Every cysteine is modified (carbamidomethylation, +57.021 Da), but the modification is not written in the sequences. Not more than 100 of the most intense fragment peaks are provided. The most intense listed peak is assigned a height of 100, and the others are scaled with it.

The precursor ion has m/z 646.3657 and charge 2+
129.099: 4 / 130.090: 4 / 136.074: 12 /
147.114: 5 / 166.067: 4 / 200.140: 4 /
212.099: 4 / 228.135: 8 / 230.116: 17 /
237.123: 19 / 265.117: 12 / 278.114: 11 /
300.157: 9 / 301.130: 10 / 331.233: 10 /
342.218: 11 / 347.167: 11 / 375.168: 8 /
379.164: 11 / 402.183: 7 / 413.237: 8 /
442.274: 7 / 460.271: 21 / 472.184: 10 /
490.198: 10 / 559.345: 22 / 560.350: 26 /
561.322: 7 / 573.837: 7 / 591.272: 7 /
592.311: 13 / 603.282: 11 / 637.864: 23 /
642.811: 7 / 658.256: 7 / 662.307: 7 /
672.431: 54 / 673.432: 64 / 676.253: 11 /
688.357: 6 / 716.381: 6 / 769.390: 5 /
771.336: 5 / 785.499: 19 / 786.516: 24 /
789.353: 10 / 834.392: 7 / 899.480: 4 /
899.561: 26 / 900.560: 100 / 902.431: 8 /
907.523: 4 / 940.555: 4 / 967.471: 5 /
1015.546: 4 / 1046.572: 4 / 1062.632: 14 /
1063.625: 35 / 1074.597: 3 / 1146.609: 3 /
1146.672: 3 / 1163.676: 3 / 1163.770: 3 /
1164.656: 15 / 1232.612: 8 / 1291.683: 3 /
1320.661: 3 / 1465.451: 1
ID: GATYNIIVEALK (0.99)
Elemental formula: C59H98N14O18
Theoretical neutral mass: 1290.7184 Da
Error: -1.2 ppm
Share of listed intensity explained: 34%
Observed mass: 1290.717 Da
Order not shown by the fragments: G1-A2, A10-L11
Fragment ions: {"136.074": "imm(Y)", "147.114": "y1", "212.099": "b3-H2O", "230.116": "b3", "300.157": "int VEA", "331.233": "y3", "375.168": "b4-H2O", "379.164": "int TYN", "442.274": "y4-H2O", "460.271": "y4", "490.198": "b5-NH3", "559.345": "y5", "603.282": "b6-NH3", "637.864": "precursor-NH3++", "672.431": "y6", "785.499": "y7", "899.561": "y8", "1062.632": "y9", "1163.676": "y10"}

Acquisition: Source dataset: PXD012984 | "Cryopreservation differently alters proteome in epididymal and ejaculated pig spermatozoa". Species of origin: Sus scrofa domesticus. Sample conditions: material: spermatozoa. The peptides come from proteins digested with trypsin. Instrument used: TripleTOF 5600.